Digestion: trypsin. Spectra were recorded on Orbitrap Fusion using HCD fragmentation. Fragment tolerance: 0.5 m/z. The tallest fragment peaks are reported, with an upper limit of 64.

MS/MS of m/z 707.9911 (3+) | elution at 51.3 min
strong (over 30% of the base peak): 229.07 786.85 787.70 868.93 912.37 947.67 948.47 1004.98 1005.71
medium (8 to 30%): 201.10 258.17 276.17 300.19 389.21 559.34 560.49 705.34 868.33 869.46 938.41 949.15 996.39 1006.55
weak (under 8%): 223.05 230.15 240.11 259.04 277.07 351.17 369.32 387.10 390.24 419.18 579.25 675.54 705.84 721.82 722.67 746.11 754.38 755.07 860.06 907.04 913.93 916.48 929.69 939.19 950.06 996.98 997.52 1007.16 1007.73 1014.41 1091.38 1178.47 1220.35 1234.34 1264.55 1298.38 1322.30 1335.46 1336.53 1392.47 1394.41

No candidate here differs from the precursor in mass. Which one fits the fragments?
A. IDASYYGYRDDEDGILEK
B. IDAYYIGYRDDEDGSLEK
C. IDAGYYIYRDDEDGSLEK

A, that is, IDASYYGYRDDEDGILEK. b and y ions that find a matching peak: 12 for A, 8 for B and 8 for C.

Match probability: 99%
Peak labels: 276.17 -> y2 | 389.21 -> y3 | 559.34 -> y5 | 705.34 -> y12^2 | 786.85 -> y13^2 | 868.33 -> y14^2 | 912.37 -> y15^2 | 947.67 -> y16^2 | 1004.98 -> y17^2 | 229.07 -> b2 | 300.19 -> b3 | 387.10 -> b4 | 258.17 -> y2-H2O | 938.41 -> y16-H2O^2 | 201.10 -> a2 | 996.39 -> y17-NH3^2 or y17-H2O^2 | 390.24 -> y3 M+1